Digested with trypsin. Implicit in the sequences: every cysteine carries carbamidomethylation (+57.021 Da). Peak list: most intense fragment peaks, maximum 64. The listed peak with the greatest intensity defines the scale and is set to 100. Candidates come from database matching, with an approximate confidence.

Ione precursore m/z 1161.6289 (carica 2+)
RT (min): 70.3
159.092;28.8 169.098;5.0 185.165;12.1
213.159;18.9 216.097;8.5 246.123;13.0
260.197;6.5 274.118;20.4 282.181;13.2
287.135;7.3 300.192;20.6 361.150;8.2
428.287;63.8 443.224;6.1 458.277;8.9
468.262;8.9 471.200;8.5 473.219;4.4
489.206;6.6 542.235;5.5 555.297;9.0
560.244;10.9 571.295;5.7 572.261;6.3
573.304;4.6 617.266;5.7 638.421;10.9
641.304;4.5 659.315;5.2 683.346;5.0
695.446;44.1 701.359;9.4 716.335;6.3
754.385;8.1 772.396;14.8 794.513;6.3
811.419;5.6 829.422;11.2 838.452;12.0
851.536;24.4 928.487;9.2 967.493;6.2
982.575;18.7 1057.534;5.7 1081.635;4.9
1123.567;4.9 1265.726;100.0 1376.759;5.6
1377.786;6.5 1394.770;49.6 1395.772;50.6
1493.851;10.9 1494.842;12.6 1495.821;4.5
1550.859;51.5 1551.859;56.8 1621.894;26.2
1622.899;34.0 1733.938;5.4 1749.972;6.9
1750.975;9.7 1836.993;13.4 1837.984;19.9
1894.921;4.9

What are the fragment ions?
260.20 [y2 +IK], 428.29 [y4 +PA], 638.42 [y6 +PI], 695.45 [y7 +G], 794.51 [y8 +V], 851.54 [y9 +G], 982.58 [y10 +M], 1081.64 [y11 +V], 1265.73 [y13 +PS], 1394.77 [y14 +E], 1493.85 [y15 +V], 1550.86 [y16 +G], 1621.89 [y17 +A], 1749.97 [y18 +Q], 1836.99 [y19 +S], 213.16 [b2 +IV], 300.19 [b3 +S], 573.30 [b5 +WS], 701.36 [b6 +Q], 772.40 [b7 +A], 829.42 [b8 +G], 928.49 [b9 +V], 1057.53 [b10 +E], 1376.76 [y14-H2O], 282.18 [b3-H2O], 468.26 [b4-H2O], 555.30 [b5-H2O], 683.35 [b6-H2O], 754.39 [b7-H2O], 811.42 [b8-H2O], 185.17 [a2], 169.10 [int(PA)], 216.10 [int(SQ)], 246.12 [int(SW-CO)], 274.12 [int(SW)], 287.14 [int(SQA)], 361.15 [int(SWS)], 489.21 [int(SWSQ)], 571.30 [int(PSVMGV)], 159.09 [imm(W)], 1395.77 [y14 13C], 1494.84 [y15 13C], 1551.86 [y16 13C], 1622.90 [y17 13C], 1750.98 [y18 13C], 1837.98 [y19 13C]

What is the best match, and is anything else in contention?
IVSWSQAGVEPSVMGVGPIPAIK (99%)

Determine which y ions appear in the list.
y2, y4, y6, y7, y8, y9, y10, y11, y13, y14, y15, y16, y17, y18 and y19.

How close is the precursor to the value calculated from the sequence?
Taking 1161.6299 as the calculated m/z, the error equals -0.9 ppm.

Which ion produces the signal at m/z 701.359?
What appears at m/z 701.359 is b6, namely the first 6 residues (IVSWSQ), charge 1+.